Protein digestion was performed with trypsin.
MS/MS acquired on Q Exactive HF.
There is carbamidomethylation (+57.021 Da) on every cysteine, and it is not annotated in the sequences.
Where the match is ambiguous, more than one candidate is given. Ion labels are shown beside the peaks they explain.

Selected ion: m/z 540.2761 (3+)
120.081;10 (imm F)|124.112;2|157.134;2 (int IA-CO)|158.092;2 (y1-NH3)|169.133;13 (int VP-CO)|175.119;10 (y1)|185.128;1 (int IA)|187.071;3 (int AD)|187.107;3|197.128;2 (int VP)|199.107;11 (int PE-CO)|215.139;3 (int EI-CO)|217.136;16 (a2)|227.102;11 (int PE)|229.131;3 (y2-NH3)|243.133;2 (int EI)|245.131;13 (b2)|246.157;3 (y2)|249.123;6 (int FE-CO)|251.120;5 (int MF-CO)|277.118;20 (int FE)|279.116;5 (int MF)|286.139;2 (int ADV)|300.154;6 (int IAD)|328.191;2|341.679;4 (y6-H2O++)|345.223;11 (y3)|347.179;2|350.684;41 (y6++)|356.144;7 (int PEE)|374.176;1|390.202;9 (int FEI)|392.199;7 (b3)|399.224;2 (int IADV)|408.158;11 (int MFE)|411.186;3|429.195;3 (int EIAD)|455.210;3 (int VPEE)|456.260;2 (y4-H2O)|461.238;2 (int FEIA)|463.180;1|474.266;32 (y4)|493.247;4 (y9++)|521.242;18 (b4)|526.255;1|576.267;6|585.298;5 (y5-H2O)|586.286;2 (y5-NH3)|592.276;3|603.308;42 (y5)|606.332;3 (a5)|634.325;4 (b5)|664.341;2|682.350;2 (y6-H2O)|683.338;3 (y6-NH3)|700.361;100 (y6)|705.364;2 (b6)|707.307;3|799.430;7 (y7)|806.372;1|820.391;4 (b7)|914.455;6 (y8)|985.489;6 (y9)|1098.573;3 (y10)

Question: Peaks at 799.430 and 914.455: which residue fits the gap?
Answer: The spacing comes out at 115.025. That corresponds to aspartate (D), residue mass 115.027.

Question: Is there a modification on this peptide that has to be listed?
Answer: Modifications to report: none.

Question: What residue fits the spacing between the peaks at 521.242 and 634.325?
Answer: The distance between the peaks is 113.083, which fits the residue mass of leucine or isoleucine (L/I), 113.084.

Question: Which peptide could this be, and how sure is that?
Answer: IMFEIADVPEEVAR
Confidence in the match: 0.99

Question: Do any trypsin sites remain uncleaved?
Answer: Zero missed sites.

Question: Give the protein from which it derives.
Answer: Large ribosomal subunit protein uL16 (rplP, Q8DS20), residues 102 to 115.

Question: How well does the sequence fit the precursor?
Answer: The theoretical m/z is 540.2764, which gives an error of -0.5 ppm.

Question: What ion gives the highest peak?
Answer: The signal at m/z 700.361 is annotated y6: the last 6 residues (PEEVAR), charge 1+.